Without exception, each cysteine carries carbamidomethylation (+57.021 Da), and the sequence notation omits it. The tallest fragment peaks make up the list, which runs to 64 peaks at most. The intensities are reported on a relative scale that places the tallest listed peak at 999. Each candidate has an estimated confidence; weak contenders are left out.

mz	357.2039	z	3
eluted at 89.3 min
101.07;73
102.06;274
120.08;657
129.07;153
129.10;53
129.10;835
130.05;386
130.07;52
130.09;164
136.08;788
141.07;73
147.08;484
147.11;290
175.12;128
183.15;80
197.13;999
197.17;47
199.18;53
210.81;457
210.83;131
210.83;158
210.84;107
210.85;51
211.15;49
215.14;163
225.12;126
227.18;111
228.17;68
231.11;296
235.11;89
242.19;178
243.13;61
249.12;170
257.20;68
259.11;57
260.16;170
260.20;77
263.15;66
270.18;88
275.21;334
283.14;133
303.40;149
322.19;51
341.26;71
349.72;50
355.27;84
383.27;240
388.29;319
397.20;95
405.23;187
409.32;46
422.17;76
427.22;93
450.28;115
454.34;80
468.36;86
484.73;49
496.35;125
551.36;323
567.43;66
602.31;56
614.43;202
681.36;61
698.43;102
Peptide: ELEFYLKK
ID confidence: 99%
Elemental formula: C52H80N10O14
Monoisotopic mass: 1068.5855 Da
Precursor error: +4.0 ppm
Explained intensity: 41%
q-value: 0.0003
Measured neutral mass: 1068.590 Da
Explained peaks: 102.06: a1, 120.08: immonium F, 129.10: y1-H2O, 130.09: y1-NH3, 136.08: immonium Y, 147.11: y1, 215.14: a2, 225.12: b2-H2O, 243.13: b2, 257.20: y2-H2O, 275.21: y2, 349.72: y5++, 388.29: y3, 405.23: y6-H2O++, 551.36: y4, 698.43: y5

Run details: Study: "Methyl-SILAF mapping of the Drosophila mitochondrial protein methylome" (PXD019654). The sample was obtained from Drosophila melanogaster. Digested with trypsin. Which fragmentation method? HCD.